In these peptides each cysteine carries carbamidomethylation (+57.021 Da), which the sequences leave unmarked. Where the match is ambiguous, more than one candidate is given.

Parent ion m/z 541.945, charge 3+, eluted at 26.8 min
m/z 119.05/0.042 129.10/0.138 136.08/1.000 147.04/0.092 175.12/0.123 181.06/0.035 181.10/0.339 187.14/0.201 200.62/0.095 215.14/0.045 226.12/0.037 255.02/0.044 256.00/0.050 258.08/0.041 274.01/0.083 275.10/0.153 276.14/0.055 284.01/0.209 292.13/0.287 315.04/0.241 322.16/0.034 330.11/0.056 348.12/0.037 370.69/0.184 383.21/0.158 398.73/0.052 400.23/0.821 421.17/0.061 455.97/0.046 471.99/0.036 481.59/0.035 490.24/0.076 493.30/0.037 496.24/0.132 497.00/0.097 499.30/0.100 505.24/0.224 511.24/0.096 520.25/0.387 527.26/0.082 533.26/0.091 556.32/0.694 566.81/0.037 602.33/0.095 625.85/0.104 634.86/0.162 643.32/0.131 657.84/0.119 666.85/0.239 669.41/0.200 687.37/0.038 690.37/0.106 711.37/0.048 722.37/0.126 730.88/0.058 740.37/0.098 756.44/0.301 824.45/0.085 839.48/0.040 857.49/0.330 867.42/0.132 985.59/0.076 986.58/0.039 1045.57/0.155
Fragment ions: 175.12 = y1 | 400.23 = y3 | 200.62 = y3++ | 499.30 = y4 | 556.32 = y5 | 669.41 = y6 | 756.44 = y7 | 857.49 = y8 | 493.30 = y9++ | 566.81 = y10++ | 602.33 = y11++ | 666.85 = y12++ | 730.88 = y13++ | 292.13 = b2 | 421.17 = b3 | 383.21 = y3-NH3 | 839.48 = y8-H2O | 634.86 = y12-CH4SO++ | 657.84 = y12-H2O++ | 722.37 = y13-NH3++ | 275.10 = b2-NH3 | 226.12 = int. PQ | 276.14 = int. M[Oxidation]K | 330.11 = int. EAM[Oxidation]-H2O | 348.12 = int. EAM[Oxidation] | 136.08 = imm. Y
Plausible peptides:
1. YQEAM[Oxidation]KTSLGVPQR (near certain)
PTMs: oxidation on M5; Calculated mass: 1622.8086 Da; Precursor neutral mass: 1622.813 Da; Residues whose order the peaks leave open: P12-Q13

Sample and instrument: The biological material was derived from Homo sapiens. Fragmented by HCD.